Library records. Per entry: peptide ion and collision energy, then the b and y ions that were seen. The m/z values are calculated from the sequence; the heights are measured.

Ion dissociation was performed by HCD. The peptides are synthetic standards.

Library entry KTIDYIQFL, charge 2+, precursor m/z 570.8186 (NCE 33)
132.102	51 y1
230.150	3 b2
279.170	100 y2
343.234	9 b3
367.708	4 b6^2
407.229	4 y3
431.737	1 b7^2
458.261	25 b4
505.271	8 b8^2
621.324	98 b5
734.408	80 b6
862.467	73 b7
1009.535	15 b8

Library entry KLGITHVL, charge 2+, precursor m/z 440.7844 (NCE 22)
132.102	4 y1
231.170	22 y2
242.186	10 b2
325.703	47 b6^2
368.229	5 y3
375.237	100 b7^2
376.737	1 y7^2
412.292	4 b4
469.277	9 y4
513.340	2 b5
582.361	2 y5
639.382	52 y6
650.398	68 b6
749.467	5 b7
752.466	44 y7

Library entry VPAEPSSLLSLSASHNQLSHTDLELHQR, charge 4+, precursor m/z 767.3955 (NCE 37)
175.119	58 y1
197.128	71 b2
220.622	4 y3^2
268.166	47 b3
303.178	33 y2
397.208	53 b4
440.236	54 y3
450.237	9 y11^3
494.261	5 b5
506.265	7 y8^2
553.320	69 y4
574.794	18 y9^2
576.624	4 y14^3
581.293	6 b6
618.310	10 y10^2
629.314	6 y16^3
658.324	4 y17^3
668.325	15 b7
674.852	6 y11^2
682.363	63 y5
696.019	10 y18^3
725.030	11 y19^3
738.881	4 y12^2
738.888	4 b15^2
762.724	4 y20^3
781.409	26 b8
795.447	100 y6
795.903	34 y13^2
795.910	34 b16^2
829.430	8 y22^3
858.440	4 y23^3
864.432	50 y14^2
890.791	15 y24^3
907.948	42 y15^2
910.474	63 y7
916.481	5 b18^2
943.467	37 y16^2
981.525	7 b10
986.983	79 y17^2
1011.522	78 y8
1043.525	39 y18^2
1079.050	35 b21^2
1087.041	88 y19^2
1143.583	44 y20^2
1148.581	42 y9
1200.125	9 y21^2
1235.613	72 y10
1243.641	10 y22^2
1287.157	13 y23^2
1335.683	8 y24^2
1348.697	23 y11
1476.755	12 y12
1476.769	12 b15
1590.798	15 y13
1590.812	15 b16
1727.857	6 y14

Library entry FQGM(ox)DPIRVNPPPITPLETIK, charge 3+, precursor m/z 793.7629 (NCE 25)
147.113	17 y1
260.197	10 y2
276.134	9 b2
361.245	13 y3
481.232	3 b8^2
506.308	4 y9^2
530.766	3 b9^2
554.834	98 y10^2
587.787	4 b10^2
636.314	78 b11^2
684.840	24 b12^2
692.271	42 b6
700.424	11 y6
733.366	3 b13^2
789.909	10 b14^2
801.472	13 y7
840.432	21 b15^2
844.509	100 y15^2
945.501	10 b17^2
1010.022	7 b18^2
1011.608	29 y9
1060.546	19 b19^2
1108.661	42 y10
1271.620	23 b11

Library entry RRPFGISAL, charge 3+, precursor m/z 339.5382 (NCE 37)
132.102	100 y1
157.108	12 b2^2
203.139	7 y2
279.169	15 b4^2
307.680	78 b5^2
364.222	16 b6^2
407.738	20 b7^2
614.352	23 b5
727.436	18 b6

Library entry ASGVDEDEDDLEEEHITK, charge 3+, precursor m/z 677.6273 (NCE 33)
147.113	44 y1
159.076	49 b2
216.098	25 b3
248.160	59 y2
315.166	13 b4
361.245	26 y3
430.193	7 b5
498.303	52 y4
499.761	14 y8^2
614.788	10 y10^2
627.346	31 y5
679.310	23 y11^2
736.823	32 y12^2
756.389	62 y6
801.344	12 y13^2
858.858	72 y14^2
885.431	100 y7
908.392	10 y15^2
936.903	23 y16^2
998.515	48 y8
1113.542	30 y9
1228.569	40 y10
1357.612	22 y11
1472.639	20 y12

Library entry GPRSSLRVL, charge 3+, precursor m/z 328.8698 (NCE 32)
132.102	18 y1
155.081	4 b2
156.095	5 b3^2
199.611	2 b4^2
231.170	10 y2
311.183	14 b3
377.720	67 b7^2
387.271	100 y3
398.215	9 b4
415.764	44 y7^2
464.290	34 y8^2
485.247	20 b5
500.355	58 y4
587.388	23 y5
598.331	15 b6
674.420	18 y6

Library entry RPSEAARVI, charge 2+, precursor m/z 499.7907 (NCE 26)
132.102	86 y1
231.170	13 y2
254.161	12 b2
384.709	100 b7^2
421.740	16 y8^2
434.243	52 b8^2
529.346	32 y5
541.273	10 b5
612.310	8 b6
745.420	16 y7
842.473	86 y8

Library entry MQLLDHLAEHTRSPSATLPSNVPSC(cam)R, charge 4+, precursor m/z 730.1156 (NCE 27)
175.119	14 y1
260.106	13 b2
260.121	21 y4^2
373.190	5 b3
422.182	5 y3
458.719	48 y8^2
486.274	3 b4
519.234	100 y4
596.633	7 b16^3
618.303	9 y5
630.316	12 b17^3
644.819	4 y12^2
668.011	7 b18^3
732.346	18 y6
767.387	10 b21^3
800.409	15 b22^3
815.412	4 b14^2
819.378	21 y7
851.444	5 b7
865.436	20 y16^2
886.785	4 y24^3
894.446	14 b16^2
916.431	56 y8
933.966	4 y17^2
944.970	48 b17^2
1001.512	55 b18^2
1150.576	13 b21^2

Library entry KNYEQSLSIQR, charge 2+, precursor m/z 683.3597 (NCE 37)
175.119	46 y1
243.145	21 b2
303.178	17 y2
406.208	12 b3
416.262	11 y3
503.294	35 y4
535.251	2 b4
616.378	30 y5
619.312	5 y10^2
663.310	2 b5
703.410	74 y6
831.468	93 y7
960.511	86 y8
1123.574	100 y9
1237.617	93 y10

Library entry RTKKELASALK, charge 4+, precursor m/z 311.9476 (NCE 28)
147.113	100 y1
260.197	80 y2
322.198	26 b5^2
331.234	42 y3
378.740	31 b6^2
414.259	21 b7^2
418.266	63 y4
643.389	14 b5

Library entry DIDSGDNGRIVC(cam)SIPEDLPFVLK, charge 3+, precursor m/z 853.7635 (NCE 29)
147.113	4 y1
229.118	12 b2
260.197	4 y2
344.145	11 b3
359.265	2 y3
431.177	2 b4
465.699	3 b9^2
522.241	4 b10^2
529.300	49 y9^2
571.775	9 b11^2
585.842	2 y10^2
603.386	19 y5
651.791	4 b12^2
695.307	7 b13^2
716.471	8 y6
831.497	9 y7
960.540	5 y8
979.032	4 y17^2
1036.546	3 y18^2
1043.475	8 b10
1057.593	100 y9
1065.057	3 y19^2
1108.573	6 y20^2
1142.544	8 b11
1166.086	11 y21^2
1389.606	10 b13
1502.690	11 b14